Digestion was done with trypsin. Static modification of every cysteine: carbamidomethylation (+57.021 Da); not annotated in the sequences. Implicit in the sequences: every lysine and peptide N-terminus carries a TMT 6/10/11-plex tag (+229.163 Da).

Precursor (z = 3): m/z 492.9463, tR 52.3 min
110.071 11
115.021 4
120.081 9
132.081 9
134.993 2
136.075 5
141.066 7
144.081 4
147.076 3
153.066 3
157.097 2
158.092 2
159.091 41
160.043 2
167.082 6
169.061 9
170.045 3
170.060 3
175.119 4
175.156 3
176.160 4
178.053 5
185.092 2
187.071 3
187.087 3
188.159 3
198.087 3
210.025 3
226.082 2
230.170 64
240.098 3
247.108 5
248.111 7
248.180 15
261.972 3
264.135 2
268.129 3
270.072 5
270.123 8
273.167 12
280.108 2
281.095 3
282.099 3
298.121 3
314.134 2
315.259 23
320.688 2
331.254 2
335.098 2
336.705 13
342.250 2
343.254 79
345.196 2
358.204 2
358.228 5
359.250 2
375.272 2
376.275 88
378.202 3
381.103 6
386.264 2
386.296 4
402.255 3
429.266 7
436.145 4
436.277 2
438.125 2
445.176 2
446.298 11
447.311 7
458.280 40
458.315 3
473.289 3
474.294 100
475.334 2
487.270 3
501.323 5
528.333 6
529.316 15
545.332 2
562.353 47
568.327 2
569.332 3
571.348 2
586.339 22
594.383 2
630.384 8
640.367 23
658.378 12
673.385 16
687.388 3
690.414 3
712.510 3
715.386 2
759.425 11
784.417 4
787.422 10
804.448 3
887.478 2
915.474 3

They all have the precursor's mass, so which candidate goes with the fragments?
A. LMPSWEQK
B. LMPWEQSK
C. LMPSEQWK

LMPSEQWK, labeled C. Matched b and y ions per candidate: 5 for A, 4 for B and 9 for C.

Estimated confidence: high, 99%
Matched peaks:
157.097 → int(PS-CO)
159.091 → Imm-W
167.082 → int(PS-H2O)
185.092 → int(PS)
230.170 → whole tag
273.167 → y2-NH3^2
314.134 → int(PSE)
315.259 → a1
343.254 → b1
359.250 → y1-NH3
376.275 → y1
445.176 → int(MPSE)
446.298 → a2
474.294 → b2
487.270 → prec-NH3^3
545.332 → y2-NH3
562.353 → y2
571.348 → b3
630.384 → a4
640.367 → b4-H2O
658.378 → b4
673.385 → y3-NH3
690.414 → y3
759.425 → a5
787.422 → b5
915.474 → b6